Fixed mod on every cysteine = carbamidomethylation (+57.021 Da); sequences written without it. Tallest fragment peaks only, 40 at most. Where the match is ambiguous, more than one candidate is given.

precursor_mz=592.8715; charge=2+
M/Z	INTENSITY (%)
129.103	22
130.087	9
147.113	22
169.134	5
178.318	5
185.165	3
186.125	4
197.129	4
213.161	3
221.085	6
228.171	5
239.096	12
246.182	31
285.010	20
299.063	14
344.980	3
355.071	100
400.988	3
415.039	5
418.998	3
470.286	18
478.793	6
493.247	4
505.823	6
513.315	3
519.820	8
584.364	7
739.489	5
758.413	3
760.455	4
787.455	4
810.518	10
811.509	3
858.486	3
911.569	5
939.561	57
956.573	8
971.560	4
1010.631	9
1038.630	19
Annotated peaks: 129.10 = y(1)-H2O | 130.09 = y(1)-NH3 | 147.11 = y(1) | 228.17 = y(2)-H2O | 246.18 = y(2) | 470.29 = b(8)++ | 513.32 = b(4) | 519.82 = b(9)++ | 584.36 = parent-NH3++ | 739.49 = b(6) | 787.46 = y(7) | 810.52 = b(7) | 911.57 = a(8) | 939.56 = b(8) | 1010.63 = a(9) | 1038.63 = b(9)
Match: KIRDILAQ[+0.9840]VK [99%]
Modifications: deamidation on Q8
Intensity explained: 50%
Bond coverage: 6 of 9
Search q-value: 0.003
Protein match: Insulin-like growth factor 2 mRNA-binding protein 1 (IGF2BP1, Q9NZI8)
Residues: 552-561
Residues the ladder does not order: K1-R3

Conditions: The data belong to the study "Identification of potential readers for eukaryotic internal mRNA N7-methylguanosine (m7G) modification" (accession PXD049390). In terms of species, the sample is from Homo sapiens. Sample conditions: strain: HepG2; material: cell lysate; extract: biotinylated RNA probe streptavidin pull-down; fraction: gel band 04. Digestion of the proteins employed trypsin. MS instrument: Orbitrap Fusion Lumos.